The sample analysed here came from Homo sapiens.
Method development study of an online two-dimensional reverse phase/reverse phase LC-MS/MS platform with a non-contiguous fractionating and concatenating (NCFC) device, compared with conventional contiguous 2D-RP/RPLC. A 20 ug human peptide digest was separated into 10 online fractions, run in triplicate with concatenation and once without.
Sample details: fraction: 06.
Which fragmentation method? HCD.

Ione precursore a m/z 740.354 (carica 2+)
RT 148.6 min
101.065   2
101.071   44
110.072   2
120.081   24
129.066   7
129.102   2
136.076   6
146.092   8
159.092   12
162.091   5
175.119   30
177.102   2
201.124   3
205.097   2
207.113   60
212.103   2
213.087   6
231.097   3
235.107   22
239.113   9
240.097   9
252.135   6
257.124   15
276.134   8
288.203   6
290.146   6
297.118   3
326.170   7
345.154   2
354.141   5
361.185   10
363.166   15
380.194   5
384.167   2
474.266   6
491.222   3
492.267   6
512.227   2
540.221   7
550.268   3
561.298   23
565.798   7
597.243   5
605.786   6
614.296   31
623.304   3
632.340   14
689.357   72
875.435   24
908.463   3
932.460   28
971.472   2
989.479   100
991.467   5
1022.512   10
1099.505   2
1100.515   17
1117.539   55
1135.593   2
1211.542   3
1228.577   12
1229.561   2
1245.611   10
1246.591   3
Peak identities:
175.12: y1 +R
290.15: y2 +D
361.19: y3 +A
474.27: y4 +L
561.30: y5 +S
632.34: y6 +A
689.36: y7 +G
875.44: y8 +W
932.46: y9 +G
989.48: y10 +G
1117.54: y11 +Q
1245.61: y12 +Q
623.30: y12++
235.11: b2 +SF
363.17: b3 +Q
491.22: b4 +Q
971.47: y10-H2O
1100.52: y11-NH3
550.27: y11-H2O++
1228.58: y12-NH3
614.30: y12-H2O++
345.15: b3-H2O
207.11: a2
129.07: int GA
201.12: int SL
257.12: int QQ
276.13: int FQ
101.07: immonium Q
120.08: immonium F
159.09: immonium W
Possible identities:
1. SFQQGGWGASLADR [0.99]
Modified residues: none; Chemical formula: C64H94N20O21; Theoretical neutral mass: 1478.6902 Da; Explained intensity: 81%; Source protein: Isoamyl acetate-hydrolyzing esterase 1 homolog (IAH1, Q2TAA2); Protein positions: 29-42; Neutral mass: 1478.693 Da